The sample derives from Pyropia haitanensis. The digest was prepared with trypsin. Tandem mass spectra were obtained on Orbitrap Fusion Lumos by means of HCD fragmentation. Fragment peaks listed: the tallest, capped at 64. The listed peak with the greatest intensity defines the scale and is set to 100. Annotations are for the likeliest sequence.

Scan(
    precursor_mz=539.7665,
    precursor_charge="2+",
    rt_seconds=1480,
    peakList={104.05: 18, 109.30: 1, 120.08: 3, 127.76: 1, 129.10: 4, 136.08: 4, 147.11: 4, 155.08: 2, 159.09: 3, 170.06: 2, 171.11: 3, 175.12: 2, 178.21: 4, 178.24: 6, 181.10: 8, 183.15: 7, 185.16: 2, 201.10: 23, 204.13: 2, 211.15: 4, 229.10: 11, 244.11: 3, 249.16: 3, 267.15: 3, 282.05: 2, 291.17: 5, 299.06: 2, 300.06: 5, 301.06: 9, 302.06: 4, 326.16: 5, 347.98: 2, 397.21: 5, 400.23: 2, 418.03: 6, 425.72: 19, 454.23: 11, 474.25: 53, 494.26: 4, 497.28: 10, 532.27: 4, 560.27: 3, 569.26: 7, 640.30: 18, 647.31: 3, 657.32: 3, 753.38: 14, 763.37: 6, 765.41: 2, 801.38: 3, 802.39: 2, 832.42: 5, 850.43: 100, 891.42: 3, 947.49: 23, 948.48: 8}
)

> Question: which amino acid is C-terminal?
Lysine, i.e. K.

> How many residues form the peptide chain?
Residue count: 10.

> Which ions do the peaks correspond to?
147.11 y1, 204.13 y2, 291.17 y3, 454.23 y4, 569.26 y5, 640.30 y6, 753.38 y7, 850.43 y8, 425.72 y8++, 947.49 y9, 474.25 y9++, 229.10 b2, 326.16 b3, 129.10 y1-H2O, 832.42 y8-H2O, 201.10 a2, 183.15 internal PL-CO, 211.15 internal PL, 397.21 internal PLAD, 494.26 internal PPLAD, 560.27 internal PLADY, 647.31 internal PLADYS, 104.05 immonium M, 136.08 immonium Y

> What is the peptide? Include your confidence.
MPPLADYSGK
Confidence: very high

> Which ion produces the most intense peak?
The peak at m/z 850.43 is assigned to y8, which represents the last 8 residues (PLADYSGK), charge 1+.

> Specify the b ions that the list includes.
b2 and b3.